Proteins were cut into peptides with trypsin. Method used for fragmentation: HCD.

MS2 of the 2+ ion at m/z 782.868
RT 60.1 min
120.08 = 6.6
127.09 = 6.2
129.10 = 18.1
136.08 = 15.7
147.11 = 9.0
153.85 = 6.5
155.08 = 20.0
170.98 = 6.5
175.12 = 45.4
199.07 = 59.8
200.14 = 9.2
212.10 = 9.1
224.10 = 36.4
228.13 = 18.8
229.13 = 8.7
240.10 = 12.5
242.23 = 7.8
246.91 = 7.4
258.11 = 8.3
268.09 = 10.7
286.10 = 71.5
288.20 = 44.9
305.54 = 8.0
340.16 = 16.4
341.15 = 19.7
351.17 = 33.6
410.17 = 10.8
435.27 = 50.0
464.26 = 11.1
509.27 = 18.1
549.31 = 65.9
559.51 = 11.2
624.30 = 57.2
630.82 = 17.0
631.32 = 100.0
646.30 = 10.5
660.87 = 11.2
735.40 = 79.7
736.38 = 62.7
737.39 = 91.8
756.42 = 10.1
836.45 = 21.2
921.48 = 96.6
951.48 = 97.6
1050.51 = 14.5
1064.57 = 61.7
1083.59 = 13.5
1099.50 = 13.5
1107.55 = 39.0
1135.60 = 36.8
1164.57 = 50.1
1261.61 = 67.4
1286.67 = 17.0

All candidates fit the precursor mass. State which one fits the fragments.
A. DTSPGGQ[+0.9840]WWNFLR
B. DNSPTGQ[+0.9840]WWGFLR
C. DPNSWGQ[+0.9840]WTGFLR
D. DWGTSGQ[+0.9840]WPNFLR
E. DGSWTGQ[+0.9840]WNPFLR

A

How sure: confident, 99%
Peak labels:
m/z 175.12: y1
m/z 288.20: y2
m/z 435.27: y3
m/z 549.31: y4
m/z 735.40: y5
m/z 921.48: y6
m/z 1050.51: y7
m/z 1107.55: y8
m/z 1164.57: y9
m/z 1261.61: y10
m/z 631.32: y10²⁺
m/z 199.07: b2-H2O
m/z 286.10: b3-H2O
m/z 127.09: internal-PG-CO
m/z 155.08: internal-PG
m/z 212.10: internal-PGG
m/z 341.15: internal-PGGQ[+0.9840]
m/z 120.08: immonium F